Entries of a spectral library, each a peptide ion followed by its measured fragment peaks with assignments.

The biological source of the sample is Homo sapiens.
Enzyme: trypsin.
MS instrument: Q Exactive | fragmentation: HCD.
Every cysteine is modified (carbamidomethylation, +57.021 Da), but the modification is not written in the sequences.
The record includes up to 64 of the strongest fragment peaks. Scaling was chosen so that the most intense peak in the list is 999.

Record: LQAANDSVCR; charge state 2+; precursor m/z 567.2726
1. mz 101.0712 intens 13 <immonium Q>
2. mz 110.0715 intens 46
3. mz 115.0867 intens 12 <internal AA-28>
4. mz 129.1022 intens 64
5. mz 130.0858 intens 11
6. mz 131.1178 intens 258
7. mz 143.0812 intens 13 <internal AA>
8. mz 147.1125 intens 19
9. mz 155.0810 intens 13
10. mz 163.0863 intens 10
11. mz 172.1078 intens 16 <internal QA-28>
12. mz 174.0547 intens 11
13. mz 175.1189 intens 51 <y1>
14. mz 197.1284 intens 13
15. mz 200.1029 intens 24 <internal QA>
16. mz 208.0968 intens 48
17. mz 214.1548 intens 24 <a2>
18. mz 225.1233 intens 114 <b2-17>
19. mz 237.1232 intens 19
20. mz 242.1498 intens 273 <b2>
21. mz 265.1185 intens 17
22. mz 271.1401 intens 18 <internal QAA>
23. mz 296.1606 intens 11 <b3-17>
24. mz 303.8857 intens 11
25. mz 313.1866 intens 99 <b3>
26. mz 318.1229 intens 27 <y2-17>
27. mz 335.1495 intens 53 <y2>
28. mz 434.2174 intens 29 <y3>
29. mz 501.7240 intens 105 <y9-18^2>
30. mz 504.7511 intens 16
31. mz 521.2494 intens 198 <y4>
32. mz 541.2379 intens 11
33. mz 549.7515 intens 29
34. mz 610.3569 intens 23
35. mz 611.3586 intens 34
36. mz 618.2672 intens 11 <y5-18>
37. mz 636.2752 intens 86 <y5>
38. mz 733.2936 intens 31 <y6-17>
39. mz 734.3480 intens 12
40. mz 750.3184 intens 161 <y6>
41. mz 756.4228 intens 28
42. mz 804.3342 intens 12 <y7-17>
43. mz 821.3550 intens 296 <y7>
44. mz 835.4457 intens 10
45. mz 874.3816 intens 13 <y8-18>
46. mz 875.3649 intens 28 <y8-17>
47. mz 892.3923 intens 999 <y8>
48. mz 1003.4249 intens 110 <y9-17>
49. mz 1020.4515 intens 30 <y9>
Confidence: confident

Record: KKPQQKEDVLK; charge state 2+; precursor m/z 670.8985
1. mz 101.1075 intens 46 <a1>
2. mz 110.0714 intens 76
3. mz 120.5080 intens 36
4. mz 129.1021 intens 607 <y1-18>
5. mz 130.0862 intens 59 <y1-17>
6. mz 147.1125 intens 174 <y1>
7. mz 155.1174 intens 24
8. mz 156.0766 intens 52
9. mz 167.6043 intens 51
10. mz 167.6137 intens 43
11. mz 175.1188 intens 44
12. mz 186.1235 intens 94
13. mz 222.1599 intens 57
14. mz 226.1185 intens 59 <internal PQ>
15. mz 227.1132 intens 48
16. mz 240.1701 intens 52 <b2-17>
17. mz 255.1448 intens 23
18. mz 257.1969 intens 192 <b2>
19. mz 260.1965 intens 110 <y2>
20. mz 272.1714 intens 47
21. mz 326.1808 intens 32
22. mz 354.1769 intens 44 <internal PQQ>
23. mz 359.2651 intens 72 <y3>
24. mz 444.2453 intens 57
25. mz 474.2907 intens 27 <y4>
26. mz 482.2692 intens 32 <internal KPQQ>
27. mz 482.7613 intens 23 <b8-18^2>
28. mz 487.2869 intens 44
29. mz 497.2722 intens 32
30. mz 515.2814 intens 127
31. mz 525.2846 intens 24
32. mz 533.2921 intens 56
33. mz 541.3036 intens 49 <b9^2>
34. mz 542.2529 intens 36
35. mz 542.8024 intens 811 <y9^2>
36. mz 583.8455 intens 50
37. mz 585.3236 intens 23 <y5-18>
38. mz 597.8445 intens 141 <b10^2>
39. mz 603.3332 intens 37 <y5>
40. mz 606.8495 intens 230 <y10^2>
41. mz 610.3655 intens 24 <b5>
42. mz 611.3162 intens 26 <internal PQQKE>
43. mz 625.3496 intens 25
44. mz 635.4053 intens 24
45. mz 652.3397 intens 57
46. mz 653.3413 intens 65
47. mz 653.4158 intens 160
48. mz 661.8914 intens 48 <precursor-18^2>
49. mz 662.3871 intens 49 <precursor-17^2>
50. mz 698.3562 intens 45
51. mz 726.3395 intens 84 <internal PQQKED>
52. mz 731.4280 intens 59 <y6>
53. mz 825.4080 intens 122
54. mz 826.4478 intens 73
55. mz 842.4614 intens 34 <y7-17>
56. mz 859.4874 intens 88 <y7>
57. mz 938.4927 intens 159
58. mz 982.5300 intens 63 <b8>
59. mz 987.5438 intens 42 <y8>
60. mz 1066.5868 intens 60 <y9-18>
61. mz 1081.5939 intens 70 <b9>
62. mz 1084.5970 intens 999 <y9>
63. mz 1194.6827 intens 94 <b10>
64. mz 1212.6897 intens 41 <y10>
Confidence: confident